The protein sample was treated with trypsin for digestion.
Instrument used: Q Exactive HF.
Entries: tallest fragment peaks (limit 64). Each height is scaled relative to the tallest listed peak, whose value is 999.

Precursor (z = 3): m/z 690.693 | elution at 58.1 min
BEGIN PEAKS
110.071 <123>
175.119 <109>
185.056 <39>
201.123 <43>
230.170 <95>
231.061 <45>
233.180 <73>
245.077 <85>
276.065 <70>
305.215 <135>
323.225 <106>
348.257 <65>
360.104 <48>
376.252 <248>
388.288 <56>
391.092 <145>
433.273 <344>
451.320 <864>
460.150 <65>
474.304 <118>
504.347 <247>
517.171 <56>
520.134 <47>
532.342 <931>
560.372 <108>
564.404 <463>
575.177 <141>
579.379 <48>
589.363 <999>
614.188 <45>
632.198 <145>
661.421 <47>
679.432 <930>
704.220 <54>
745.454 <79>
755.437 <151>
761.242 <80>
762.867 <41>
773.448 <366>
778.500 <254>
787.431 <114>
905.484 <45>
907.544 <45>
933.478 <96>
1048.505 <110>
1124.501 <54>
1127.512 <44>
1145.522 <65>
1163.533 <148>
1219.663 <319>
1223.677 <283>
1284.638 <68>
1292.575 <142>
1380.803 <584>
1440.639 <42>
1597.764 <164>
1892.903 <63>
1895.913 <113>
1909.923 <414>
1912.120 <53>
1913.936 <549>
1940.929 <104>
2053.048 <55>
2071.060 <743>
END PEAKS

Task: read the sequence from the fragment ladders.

The precursor is at m/z 690.693, its charge is 3+, and its neutral mass is 2069.057 Da.

For the y series, read from the C-terminus and start from water plus a proton (19.018):
y1 451.320: +432.302 = K(+304.21)
y2 564.404: +113.084 = L/I
y3 679.432: +115.028 = D
y4 778.500: +99.068 = V
y5 907.544: +129.044 = E
From the last y ion to the whole peptide (MH+): 1162.52 = residues left unassigned

We read the b series from the N-terminus, starting from a proton (1.007):
b1 376.252: +375.245 = A with the terminal +304.21
b2 433.273: +57.021 = G
b3 532.342: +99.069 = V
b4 589.363: +57.021 = G
b6 773.448: +184.085 = a gap consistent with P + S
b7 933.478: +160.030 = C(+57.02)
b8 1048.505: +115.027 = D
b9 1163.533: +115.028 = D
b10 1292.575: +129.042 = E

Putting the steps together: [+304.2071]-AGVG{184.085}C[+57.0215]DDEVDLK[+304.2071]. This is not a full sequence. L = Leu or Ile.

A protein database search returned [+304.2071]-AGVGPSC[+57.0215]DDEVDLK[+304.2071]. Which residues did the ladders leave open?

- PS: calculated 184.085, observed 184.085
Total: 2069.060 Da calculated, 2069.057 Da from the precursor.

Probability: 99%
Fragment ions: 231.061 = int. DD, 245.077 = int. DE, 276.065 = int. C[+57.0215]D, 305.215 = tag ion, 348.257 = a1, 360.104 = int. DDE, 376.252 = b1, 391.092 = int. C[+57.0215]DD, 433.273 = b2, 451.320 = y1, 460.150 = int. PSC[+57.0215]D, 504.347 = a3, 520.134 = int. C[+57.0215]DDE, 532.342 = b3, 564.404 = y2, 575.177 = int. PSC[+57.0215]DD, 589.363 = b4, 661.421 = y3-H2O, 679.432 = y3, 704.220 = int. PSC[+57.0215]DDE, 745.454 = a6, 755.437 = b6-H2O, 773.448 = b6, 778.500 = y4, 905.484 = a7, 907.544 = y5, 933.478 = b7, 1048.505 = b8, 1145.522 = b9-H2O, 1163.533 = b9, 1292.575 = b10